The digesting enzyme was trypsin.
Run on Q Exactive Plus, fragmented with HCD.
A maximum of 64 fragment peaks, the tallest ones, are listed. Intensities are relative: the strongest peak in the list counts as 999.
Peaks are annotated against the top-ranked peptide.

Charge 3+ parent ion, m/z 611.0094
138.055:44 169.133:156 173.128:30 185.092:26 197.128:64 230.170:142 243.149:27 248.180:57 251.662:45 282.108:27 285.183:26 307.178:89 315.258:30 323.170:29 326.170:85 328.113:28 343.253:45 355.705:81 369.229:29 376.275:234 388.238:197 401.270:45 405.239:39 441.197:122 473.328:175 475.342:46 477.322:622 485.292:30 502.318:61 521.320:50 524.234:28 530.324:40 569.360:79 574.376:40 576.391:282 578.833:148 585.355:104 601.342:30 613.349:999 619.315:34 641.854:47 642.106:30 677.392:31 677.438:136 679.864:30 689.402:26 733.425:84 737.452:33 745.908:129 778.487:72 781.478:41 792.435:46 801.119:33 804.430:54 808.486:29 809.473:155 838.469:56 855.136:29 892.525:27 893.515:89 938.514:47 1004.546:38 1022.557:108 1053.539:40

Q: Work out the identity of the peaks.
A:
- int. PV-CO, 169.133
- int. PV, 197.128
- tag ion, 230.170
- int. PQP, 323.170
- int. PVE, 326.170
- y1, 376.275
- b2, 388.238
- int. PVED, 441.197
- y2, 477.322
- b3, 485.292
- y3, 576.391
- a4, 585.355
- b4, 613.349
- y4, 677.438
- y5, 778.487
- a6, 781.478
- b6, 809.473
- y6, 893.515
- b7, 938.514
- y7-H2O, 1004.546
- y7, 1022.557
- b8, 1053.539

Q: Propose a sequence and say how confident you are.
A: [+229.1629]-SAPQPVEDTTVTK[+229.1629], probability 0.99